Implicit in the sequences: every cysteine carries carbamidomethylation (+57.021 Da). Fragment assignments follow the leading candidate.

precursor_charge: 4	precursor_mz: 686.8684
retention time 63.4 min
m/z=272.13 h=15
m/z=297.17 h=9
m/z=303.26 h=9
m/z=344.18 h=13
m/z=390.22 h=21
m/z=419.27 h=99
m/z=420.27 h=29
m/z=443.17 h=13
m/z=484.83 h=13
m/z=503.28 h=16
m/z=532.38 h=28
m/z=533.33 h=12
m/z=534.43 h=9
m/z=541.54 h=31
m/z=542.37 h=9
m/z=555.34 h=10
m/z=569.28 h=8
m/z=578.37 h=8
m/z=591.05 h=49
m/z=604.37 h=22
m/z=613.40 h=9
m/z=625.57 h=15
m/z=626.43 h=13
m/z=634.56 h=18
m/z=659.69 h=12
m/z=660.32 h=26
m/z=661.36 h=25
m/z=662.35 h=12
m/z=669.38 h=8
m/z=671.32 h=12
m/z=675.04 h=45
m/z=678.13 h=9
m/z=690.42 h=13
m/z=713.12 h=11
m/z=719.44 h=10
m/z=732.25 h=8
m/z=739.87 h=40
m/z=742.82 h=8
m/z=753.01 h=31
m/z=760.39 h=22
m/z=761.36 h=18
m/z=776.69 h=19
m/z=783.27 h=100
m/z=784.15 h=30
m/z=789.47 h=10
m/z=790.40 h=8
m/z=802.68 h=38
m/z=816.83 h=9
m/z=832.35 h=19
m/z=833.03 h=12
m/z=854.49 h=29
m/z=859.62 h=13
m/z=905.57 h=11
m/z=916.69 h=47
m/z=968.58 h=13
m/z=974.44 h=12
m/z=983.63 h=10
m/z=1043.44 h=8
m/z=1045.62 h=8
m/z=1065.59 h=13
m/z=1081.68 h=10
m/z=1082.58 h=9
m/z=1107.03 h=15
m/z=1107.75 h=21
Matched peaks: [(272.13, "y2 +PR"), (419.27, "y3 +F"), (532.38, "y4 +I"), (660.32, "y5 +Q"), (789.47, "y6 +E"), (1065.59, "y8 +EF"), (739.87, "y12^2+"), (832.35, "y14^2+ +VS"), (968.58, "b9"), (484.83, "b9^2+"), (1081.68, "b10 +I"), (541.54, "b10^2+"), (591.05, "b11^2+ +V"), (634.56, "b12^2+ +S"), (776.69, "b15^2+ +VGQ"), (1107.03, "b20^2+"), (675.04, "b13-H2O^2+"), (783.27, "b7 or y13^2+"), (420.27, "y3 isotope"), (533.33, "y4 isotope"), (1082.58, "b10 isotope")]
Plausible peptides:
1) AIIFNHSGQIVSVGQKEFEQIFPR	99%
PTMs: none; Chemical formula: C126H194N34O35; Intensity explained: 49%; Cleavages seen: 11 of 23; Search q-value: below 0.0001; Measured neutral mass: 2743.444 Da

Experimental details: The sample was obtained from Cutibacterium granulosum DSM 20700. The proteins underwent trypsin digestion. Instrument = Orbitrap Fusion Lumos; fragmentation = CID. Fragment tolerance: 0.5 m/z.